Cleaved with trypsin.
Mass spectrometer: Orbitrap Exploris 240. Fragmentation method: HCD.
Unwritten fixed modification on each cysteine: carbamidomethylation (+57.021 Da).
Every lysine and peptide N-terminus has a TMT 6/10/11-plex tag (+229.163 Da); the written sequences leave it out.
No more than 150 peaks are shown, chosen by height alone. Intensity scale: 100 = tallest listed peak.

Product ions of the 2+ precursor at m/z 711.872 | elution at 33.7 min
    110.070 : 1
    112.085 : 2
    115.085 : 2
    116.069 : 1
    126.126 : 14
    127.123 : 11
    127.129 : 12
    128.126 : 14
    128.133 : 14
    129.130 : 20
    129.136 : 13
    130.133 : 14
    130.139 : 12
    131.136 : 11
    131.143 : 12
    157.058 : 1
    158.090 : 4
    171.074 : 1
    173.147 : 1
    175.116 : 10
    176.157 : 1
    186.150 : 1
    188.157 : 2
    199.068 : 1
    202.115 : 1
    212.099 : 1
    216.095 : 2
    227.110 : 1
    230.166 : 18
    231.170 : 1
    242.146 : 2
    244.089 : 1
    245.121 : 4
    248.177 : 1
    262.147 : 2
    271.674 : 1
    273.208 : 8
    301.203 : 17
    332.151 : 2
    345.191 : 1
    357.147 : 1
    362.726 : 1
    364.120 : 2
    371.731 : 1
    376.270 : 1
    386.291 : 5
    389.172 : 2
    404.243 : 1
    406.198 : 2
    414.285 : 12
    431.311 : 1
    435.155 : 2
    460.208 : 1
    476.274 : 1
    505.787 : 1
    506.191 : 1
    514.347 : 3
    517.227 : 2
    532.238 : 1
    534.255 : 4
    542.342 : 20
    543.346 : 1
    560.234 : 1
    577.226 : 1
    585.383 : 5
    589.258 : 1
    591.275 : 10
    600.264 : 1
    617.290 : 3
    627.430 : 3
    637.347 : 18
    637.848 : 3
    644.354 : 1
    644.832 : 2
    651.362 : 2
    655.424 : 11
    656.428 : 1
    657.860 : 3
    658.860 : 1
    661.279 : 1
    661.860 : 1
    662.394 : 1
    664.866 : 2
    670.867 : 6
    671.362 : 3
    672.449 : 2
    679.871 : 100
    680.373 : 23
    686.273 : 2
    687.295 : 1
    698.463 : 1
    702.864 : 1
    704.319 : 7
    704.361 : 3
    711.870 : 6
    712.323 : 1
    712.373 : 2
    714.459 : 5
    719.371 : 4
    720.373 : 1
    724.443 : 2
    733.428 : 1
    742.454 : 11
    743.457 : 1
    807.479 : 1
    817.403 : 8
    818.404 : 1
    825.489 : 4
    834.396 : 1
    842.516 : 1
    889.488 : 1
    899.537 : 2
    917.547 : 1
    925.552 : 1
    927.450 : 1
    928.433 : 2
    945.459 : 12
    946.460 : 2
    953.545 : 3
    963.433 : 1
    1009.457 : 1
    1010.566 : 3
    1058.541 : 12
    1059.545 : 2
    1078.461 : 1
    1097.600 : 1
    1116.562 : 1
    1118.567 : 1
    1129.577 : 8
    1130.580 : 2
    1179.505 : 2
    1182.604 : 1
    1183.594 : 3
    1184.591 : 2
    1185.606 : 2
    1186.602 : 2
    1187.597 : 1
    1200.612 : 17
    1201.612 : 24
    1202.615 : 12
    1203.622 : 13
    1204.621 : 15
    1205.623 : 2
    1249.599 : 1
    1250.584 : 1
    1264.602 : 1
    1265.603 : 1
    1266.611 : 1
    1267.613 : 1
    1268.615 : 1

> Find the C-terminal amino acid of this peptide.
Residue: arginine (R).

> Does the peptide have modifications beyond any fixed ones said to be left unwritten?
Yes. Mods: oxidation on M6.

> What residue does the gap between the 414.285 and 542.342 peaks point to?
The residue mass of glutamine (Q) is 128.059, which matches the gap of 128.057.

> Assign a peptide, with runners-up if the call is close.
AIQLSM(ox)QGSSR
ID confidence: confident, 99%

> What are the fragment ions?
- 175.116: y1
- 262.147: y2
- 406.198: y4
- 534.255: y5
- 1009.457: y9
- 301.203: b1
- 414.285: b2
- 542.342: b3
- 655.424: b4
- 742.454: b5
- 889.488: b6
- 158.090: y1-17
- 245.121: y2-17
- 332.151: y3-17
- 389.172: y4-17
- 517.227: y5-17
- 617.290: y6-64
- 704.319: y7-64
- 817.403: y8-64
- 945.459: y9-64
- 1058.541: y10-64
- 724.443: b5-18
- 825.489: b6-64
- 953.545: b7-64
- 1010.566: b8-64
- 1097.600: b9-64
- 273.208: a1
- 386.291: a2
- 514.347: a3
- 627.430: a4
- 714.459: a5
- 679.871: precursor-64^2
- 702.864: precursor-18^2
- 711.870: precursor^2
- 112.085: Imm-R-17
- 230.166: intact tag
- 126.126: reporter
- 127.123: reporter
- 127.129: reporter
- 128.126: reporter
- 128.133: reporter
- 129.130: reporter
- 129.136: reporter
- 130.133: reporter
- 130.139: reporter
- 131.136: reporter
- 131.143: reporter
- 231.170: intact tag+i
- 543.346: b3+i
- 656.428: b4+i
- 680.373: precursor-64^2+i
- 712.373: precursor^2+i
- 743.457: b5+i
- 818.404: y8-64+i
- 946.460: y9-64+i
- 1059.545: y10-64+i

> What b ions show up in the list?
b1, b2, b3, b4, b5 and b6.

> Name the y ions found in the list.
y1, y2, y4, y5 and y9.

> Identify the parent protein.
Ataxin-3 (Atxn3, Q9CVD2), residues 252 to 262.

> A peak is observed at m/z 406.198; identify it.
The peak at m/z 406.198 is the ion y4, which here means the last 4 residues (GSSR), charge 1+.